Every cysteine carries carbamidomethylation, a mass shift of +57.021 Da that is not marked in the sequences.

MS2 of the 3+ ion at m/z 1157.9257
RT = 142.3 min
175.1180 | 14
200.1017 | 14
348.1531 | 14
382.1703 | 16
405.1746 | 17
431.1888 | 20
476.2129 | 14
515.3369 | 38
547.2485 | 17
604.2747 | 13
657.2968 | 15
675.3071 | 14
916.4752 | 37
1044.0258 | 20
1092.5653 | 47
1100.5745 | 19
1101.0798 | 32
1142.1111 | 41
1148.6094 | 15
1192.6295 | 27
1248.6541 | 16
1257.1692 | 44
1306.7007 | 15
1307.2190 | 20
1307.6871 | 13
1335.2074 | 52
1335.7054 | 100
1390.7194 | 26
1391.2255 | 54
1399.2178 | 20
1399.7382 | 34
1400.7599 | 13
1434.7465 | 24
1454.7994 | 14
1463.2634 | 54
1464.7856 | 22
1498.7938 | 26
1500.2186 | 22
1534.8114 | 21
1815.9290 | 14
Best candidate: AGFEAAGAQGVETPILQPAETLLDLYGEDIRAR (highly likely, 90%)
Explained intensity: 74%
Cleavages seen: 15 of 32
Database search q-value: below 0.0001
Taxon: Ruegeria pomeroyi
Neutral mass: 3470.755 Da
Residues the ladder does not order: A1-E4, P14-Q17, P18-E20, T21-D24, L25-D29, I30-A32
Ions assigned: y1 = 175.1180, y4 = 515.3369, y9 = 1092.5653, y13 = 1534.8114, y16++ = 916.4752, y20++ = 1142.1111, y21++ = 1192.6295, y22++ = 1257.1692, y23++ = 1306.7007, y24++ = 1335.2074, y25++ = 1399.2178, y26++ = 1434.7465, y27++ = 1463.2634, y28++ = 1498.7938, b4 = 405.1746, b5 = 476.2129, b6 = 547.2485, b7 = 604.2747, b8 = 675.3071, y22-NH3++ = 1248.6541, y25-NH3++ = 1390.7194, b8-H2O = 657.2968, internal AQ = 200.1017, internal FEA = 348.1531, y24++ M+1 = 1335.7054, y25-NH3++ M+1 = 1391.2255

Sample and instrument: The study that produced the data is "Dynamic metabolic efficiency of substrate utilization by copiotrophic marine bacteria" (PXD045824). Species in the dataset: Alteromonas macleodii and Ruegeria pomeroyi DSS-3. Recorded for this sample: strain: DSS-3; material: cells; medium: glucose + acetate. Enzymatic digestion was performed using trypsin. The peptides were measured on Orbitrap Fusion.